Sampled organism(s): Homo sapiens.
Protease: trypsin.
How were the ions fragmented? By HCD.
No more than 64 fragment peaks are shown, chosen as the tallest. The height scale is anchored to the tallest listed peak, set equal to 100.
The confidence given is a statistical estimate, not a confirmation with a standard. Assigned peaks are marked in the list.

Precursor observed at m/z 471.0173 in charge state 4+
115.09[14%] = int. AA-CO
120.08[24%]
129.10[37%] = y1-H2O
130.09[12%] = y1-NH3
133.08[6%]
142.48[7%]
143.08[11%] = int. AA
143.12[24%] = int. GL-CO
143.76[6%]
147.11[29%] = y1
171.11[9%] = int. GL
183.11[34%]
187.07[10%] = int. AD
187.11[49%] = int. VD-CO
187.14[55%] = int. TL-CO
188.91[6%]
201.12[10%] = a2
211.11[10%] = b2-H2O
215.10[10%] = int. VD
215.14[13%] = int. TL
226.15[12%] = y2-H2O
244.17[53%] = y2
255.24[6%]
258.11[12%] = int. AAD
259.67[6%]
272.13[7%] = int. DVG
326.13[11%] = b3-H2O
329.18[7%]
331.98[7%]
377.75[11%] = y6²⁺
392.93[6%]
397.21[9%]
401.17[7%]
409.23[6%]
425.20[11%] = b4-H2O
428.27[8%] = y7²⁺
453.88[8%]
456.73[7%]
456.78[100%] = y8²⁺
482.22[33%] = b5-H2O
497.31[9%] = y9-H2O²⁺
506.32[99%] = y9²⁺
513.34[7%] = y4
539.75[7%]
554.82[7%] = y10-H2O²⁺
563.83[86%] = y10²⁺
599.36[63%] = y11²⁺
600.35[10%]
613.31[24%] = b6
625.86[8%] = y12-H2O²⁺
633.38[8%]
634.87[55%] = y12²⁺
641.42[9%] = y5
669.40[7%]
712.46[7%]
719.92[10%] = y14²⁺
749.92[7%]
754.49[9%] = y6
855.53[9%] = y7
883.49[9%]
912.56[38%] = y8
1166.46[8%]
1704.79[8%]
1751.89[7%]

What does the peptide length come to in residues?
18 residues in total.

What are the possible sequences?
EVDVGLAADVGTLQRLPK
Match probability: 99%

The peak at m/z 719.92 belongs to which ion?
That peak, m/z 719.92, is y14²⁺: the last 14 residues (GLAADVGTLQRLPK), charge 2+.

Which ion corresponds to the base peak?
m/z 456.78 represents y8²⁺, namely the last 8 residues (GTLQRLPK), charge 2+.

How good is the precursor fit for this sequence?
+1.8 ppm, based on a calculated m/z of 471.0165.